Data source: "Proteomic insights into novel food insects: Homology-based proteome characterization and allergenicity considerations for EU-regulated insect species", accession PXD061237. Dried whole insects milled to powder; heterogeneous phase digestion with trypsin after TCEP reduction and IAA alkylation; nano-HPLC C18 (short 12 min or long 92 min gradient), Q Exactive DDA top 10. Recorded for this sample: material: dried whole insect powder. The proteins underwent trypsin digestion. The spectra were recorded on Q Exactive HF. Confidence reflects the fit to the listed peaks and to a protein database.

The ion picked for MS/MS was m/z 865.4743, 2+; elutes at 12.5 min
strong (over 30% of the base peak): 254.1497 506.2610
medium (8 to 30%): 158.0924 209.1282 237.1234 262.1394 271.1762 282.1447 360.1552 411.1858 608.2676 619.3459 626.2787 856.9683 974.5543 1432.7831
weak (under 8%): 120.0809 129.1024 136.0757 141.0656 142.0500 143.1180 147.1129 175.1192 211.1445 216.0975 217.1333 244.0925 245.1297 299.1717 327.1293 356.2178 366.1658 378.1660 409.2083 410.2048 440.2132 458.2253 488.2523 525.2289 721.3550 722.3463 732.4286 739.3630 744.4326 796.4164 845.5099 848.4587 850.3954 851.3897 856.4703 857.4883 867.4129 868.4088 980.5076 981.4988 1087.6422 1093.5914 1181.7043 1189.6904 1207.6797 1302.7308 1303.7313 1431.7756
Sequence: unassigned
Observed mass: 1728.934 Da